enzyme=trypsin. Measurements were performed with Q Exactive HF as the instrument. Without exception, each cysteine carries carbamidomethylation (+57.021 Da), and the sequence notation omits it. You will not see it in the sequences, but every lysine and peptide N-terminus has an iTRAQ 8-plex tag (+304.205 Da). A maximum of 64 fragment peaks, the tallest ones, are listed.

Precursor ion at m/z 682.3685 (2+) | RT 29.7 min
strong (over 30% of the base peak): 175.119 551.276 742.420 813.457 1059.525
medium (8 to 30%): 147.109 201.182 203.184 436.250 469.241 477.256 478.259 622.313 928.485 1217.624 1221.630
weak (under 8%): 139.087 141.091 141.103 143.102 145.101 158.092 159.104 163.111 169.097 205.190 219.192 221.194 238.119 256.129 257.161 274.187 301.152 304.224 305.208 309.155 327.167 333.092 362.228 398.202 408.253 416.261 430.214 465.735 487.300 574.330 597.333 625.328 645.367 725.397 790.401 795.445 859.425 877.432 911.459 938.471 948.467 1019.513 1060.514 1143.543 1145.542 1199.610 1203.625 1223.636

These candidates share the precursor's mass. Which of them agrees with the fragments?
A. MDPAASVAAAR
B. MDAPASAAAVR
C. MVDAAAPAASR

B, MDAPASAAAVR. Ion matches (b and y): 10 for A, 16 for B and 3 for C.

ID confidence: 0.99
Peak annotations:
internal-AP-CO: 141.10
y1-NH3: 158.09
internal-AP: 169.10
y1: 175.12
internal-PAS-H2O: 238.12
internal-PAS: 256.13
y2-NH3: 257.16
y2: 274.19
internal-ASAA: 301.15
internal-APAS: 327.17
internal-PASAA: 398.20
a1: 408.25
y4: 416.26
b1: 436.25
internal-PASAAA: 469.24
y5: 487.30
b2: 551.28
y6: 574.33
b3: 622.31
y7: 645.37
y8-NH3: 725.40
y8: 742.42
b5: 790.40
y9-H2O: 795.45
y9: 813.46
b6-H2O: 859.43
b6: 877.43
y10-NH3: 911.46
y10: 928.49
b7: 948.47
b8: 1019.51